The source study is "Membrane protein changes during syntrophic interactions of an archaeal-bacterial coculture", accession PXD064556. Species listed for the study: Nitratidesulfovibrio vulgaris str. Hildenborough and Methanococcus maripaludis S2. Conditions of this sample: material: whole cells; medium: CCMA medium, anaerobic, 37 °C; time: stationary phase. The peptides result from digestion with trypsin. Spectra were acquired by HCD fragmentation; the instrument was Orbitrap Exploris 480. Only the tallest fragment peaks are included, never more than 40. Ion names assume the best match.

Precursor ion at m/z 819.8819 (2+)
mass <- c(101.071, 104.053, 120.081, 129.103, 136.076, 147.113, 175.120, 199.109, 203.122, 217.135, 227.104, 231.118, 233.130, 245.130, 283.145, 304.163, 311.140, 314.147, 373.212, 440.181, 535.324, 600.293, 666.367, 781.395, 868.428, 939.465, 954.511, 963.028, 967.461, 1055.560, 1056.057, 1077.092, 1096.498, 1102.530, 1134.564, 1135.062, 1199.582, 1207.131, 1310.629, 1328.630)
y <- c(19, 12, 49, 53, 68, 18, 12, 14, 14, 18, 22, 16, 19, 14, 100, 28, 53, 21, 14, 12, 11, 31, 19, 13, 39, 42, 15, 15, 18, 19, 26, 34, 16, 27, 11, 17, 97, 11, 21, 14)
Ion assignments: 283.145 -> a2, 1199.582 -> y11, 136.076 -> Imm-Y, 129.103 -> y1-H2O, 311.140 -> b2, 120.081 -> Imm-F, 939.465 -> y9, 868.428 -> y8, 600.293 -> y11^2, 1102.530 -> y10, 227.104 -> int EP, 666.367 -> y6, 147.113 -> y1, 199.109 -> int EP-CO, 1328.630 -> y12, 781.395 -> y7, 104.053 -> Imm-M, 440.181 -> b3, 535.324 -> y5
Peptide candidates:
1. YFEPYASDMGLAFK (prob. 0.99)
Elemental formula: C78H107N15O22S
Calculated mass: 1637.7436 Da
Error: +3.5 ppm
Bonds covered: 9 of 13
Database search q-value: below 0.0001
From protein: glycogen phosphorylase (DVU_2349, Q729K1)
Species: Nitratidesulfovibrio vulgaris
Residues the ladder does not order: Y1-F2, G10-F13